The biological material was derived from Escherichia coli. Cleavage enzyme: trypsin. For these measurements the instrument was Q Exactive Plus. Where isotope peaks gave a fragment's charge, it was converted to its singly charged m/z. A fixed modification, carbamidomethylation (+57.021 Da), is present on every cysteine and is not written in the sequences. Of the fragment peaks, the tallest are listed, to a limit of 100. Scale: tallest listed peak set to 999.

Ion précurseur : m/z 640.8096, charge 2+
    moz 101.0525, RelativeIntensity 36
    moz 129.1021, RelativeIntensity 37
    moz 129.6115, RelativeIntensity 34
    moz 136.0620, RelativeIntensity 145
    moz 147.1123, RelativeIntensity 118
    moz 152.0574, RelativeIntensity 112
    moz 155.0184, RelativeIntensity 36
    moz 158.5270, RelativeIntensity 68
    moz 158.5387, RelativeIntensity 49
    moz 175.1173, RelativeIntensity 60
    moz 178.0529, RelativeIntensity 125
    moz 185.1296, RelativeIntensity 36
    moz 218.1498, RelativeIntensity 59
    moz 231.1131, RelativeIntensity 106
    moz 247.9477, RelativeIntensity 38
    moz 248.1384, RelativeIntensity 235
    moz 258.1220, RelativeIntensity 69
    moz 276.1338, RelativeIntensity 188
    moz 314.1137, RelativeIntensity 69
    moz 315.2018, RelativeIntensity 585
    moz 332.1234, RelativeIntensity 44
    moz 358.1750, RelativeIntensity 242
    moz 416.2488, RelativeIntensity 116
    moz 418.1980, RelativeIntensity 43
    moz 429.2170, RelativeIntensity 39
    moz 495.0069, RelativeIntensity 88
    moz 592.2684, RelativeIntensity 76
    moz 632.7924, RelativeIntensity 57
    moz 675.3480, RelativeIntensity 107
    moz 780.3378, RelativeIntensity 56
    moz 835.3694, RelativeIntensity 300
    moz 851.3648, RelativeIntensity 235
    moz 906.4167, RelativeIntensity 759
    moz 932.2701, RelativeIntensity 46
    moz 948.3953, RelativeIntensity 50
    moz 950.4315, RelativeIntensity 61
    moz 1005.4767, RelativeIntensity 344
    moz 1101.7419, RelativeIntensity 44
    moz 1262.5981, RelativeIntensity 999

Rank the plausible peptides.
QFVACQMTPAK (prob. 99%)

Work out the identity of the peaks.
129.1021 [y1-H2O]; 147.1123 [y1]; 218.1498 [y2]; 248.1384 [a2]; 258.1220 [b2-H2O]; 276.1338 [b2]; 315.2018 [y3]; 358.1750 [b3-NH3]; 416.2488 [y4]; 429.2170 [b4-NH3]; 675.3480 [y6]; 835.3694 [y7]; 906.4167 [y8]; 948.3953 [b8-H2O]; 1005.4767 [y9]

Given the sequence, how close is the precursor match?
The m/z calculates to 640.8099, so the error is -0.5 ppm.

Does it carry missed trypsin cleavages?
None.